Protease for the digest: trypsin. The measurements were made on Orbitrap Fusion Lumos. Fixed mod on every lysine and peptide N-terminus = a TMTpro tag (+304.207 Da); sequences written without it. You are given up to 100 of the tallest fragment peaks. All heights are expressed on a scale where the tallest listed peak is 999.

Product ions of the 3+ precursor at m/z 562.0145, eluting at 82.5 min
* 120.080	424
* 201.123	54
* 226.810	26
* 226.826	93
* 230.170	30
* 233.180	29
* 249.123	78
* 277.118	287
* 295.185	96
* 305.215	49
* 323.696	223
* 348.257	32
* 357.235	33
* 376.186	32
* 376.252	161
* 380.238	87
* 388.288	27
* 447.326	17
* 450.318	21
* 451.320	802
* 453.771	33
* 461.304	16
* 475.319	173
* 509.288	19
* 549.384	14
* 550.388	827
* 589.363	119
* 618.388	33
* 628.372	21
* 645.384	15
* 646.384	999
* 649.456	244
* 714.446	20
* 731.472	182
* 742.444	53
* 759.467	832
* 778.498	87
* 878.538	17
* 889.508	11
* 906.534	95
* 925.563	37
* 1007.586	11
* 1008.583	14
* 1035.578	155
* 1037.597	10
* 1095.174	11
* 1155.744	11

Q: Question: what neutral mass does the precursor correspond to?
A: The calculation (m/z − 1.00728) × 3 returns 1683.022 Da.

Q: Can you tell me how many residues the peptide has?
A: A total of 10 residues.

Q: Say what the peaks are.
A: immonium F (120.080); internal FE-CO (249.123); internal FE (277.118); tag ion (305.215); a1 (348.257); internal FEV (376.186); b1 (376.252); a2 (447.326); y1 (451.320); b2 (475.319); y2 (550.388); b3 (589.363); a4 (618.388); b4-H2O (628.372); b4 (646.384); y3 (649.456); a5 (731.472); b5-NH3 (742.444); b5 (759.467); y4 (778.498); a6 (878.538); b6-NH3 (889.508); b6 (906.534); y5 (925.563); a7 (1007.586); a7+i (1008.583); b7 (1035.578)

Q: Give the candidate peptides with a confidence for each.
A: AVNGLFEVVK
Reliability: 0.99
Alternatives: none found

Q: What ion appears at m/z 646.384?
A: The peak at m/z 646.384 belongs to b4, i.e. the first 4 residues (AVNG), charge 1+.

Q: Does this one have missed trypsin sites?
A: Zero.

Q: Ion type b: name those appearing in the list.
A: b1, b2, b3, b4, b5, b6 and b7.

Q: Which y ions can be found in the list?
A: y1, y2, y3, y4 and y5.